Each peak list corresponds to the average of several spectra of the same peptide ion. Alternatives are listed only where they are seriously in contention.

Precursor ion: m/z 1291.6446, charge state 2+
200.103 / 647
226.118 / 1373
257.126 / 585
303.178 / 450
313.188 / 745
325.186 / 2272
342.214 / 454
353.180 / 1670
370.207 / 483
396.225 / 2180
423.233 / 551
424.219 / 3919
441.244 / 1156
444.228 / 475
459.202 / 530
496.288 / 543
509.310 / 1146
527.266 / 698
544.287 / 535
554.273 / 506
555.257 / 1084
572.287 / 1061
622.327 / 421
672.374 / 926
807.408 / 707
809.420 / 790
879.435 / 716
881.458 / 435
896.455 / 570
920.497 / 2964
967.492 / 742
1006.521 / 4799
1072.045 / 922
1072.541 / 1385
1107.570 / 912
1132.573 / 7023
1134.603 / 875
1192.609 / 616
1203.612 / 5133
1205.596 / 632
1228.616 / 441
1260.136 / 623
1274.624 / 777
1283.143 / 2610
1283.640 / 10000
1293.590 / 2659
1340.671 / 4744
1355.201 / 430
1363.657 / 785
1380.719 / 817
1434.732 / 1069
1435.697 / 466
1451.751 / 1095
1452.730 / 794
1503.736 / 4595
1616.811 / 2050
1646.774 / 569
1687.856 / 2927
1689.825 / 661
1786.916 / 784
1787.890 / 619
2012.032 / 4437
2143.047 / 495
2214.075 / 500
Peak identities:
ion	m/z
y3 +GAR	303.178
y6 +FAT	622.327
y8 +NA	807.408
y9 +I	920.497
y11 +PD	1132.573
y12 +A	1203.612
y13 +H	1340.671
y14 +Y	1503.736
y15 +I	1616.811
y16 +A	1687.856
y17 +V	1786.916
y19 +PQ	2012.032
y19(2+)	1006.521
b4	353.180
b5 +A	424.219
b17-H2O(2+)	879.435
a4	325.186
a5	396.225
prec-NH3(2+)	1283.143
int PQ	226.118
int AGIA	313.188
int PQVAI	509.310
int PQVAIY	672.374
y17+i	1787.890
Leading candidate: Q[-17.0265]AGIAM[+15.9949]PQVAIYHAPDINAFATGAR
Certainty: 99%
Modifications: cyclisation to pyroglutamate on Q1 and oxidation on M6 | Monoisotopic mass: 2581.2747 Da | Matched intensity: 60% | Backbone bonds with an ion: 14 of 24 | Protein match: Protease HtpX (htpX, P23894) | Species: Escherichia coli | Residues whose order the peaks leave open: Q1-I4, P7-Q8, P15-D16, N18-A19, F20-T22, G23-R25

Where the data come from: The biological material was derived from Escherichia coli. Ion dissociation was performed by HCD.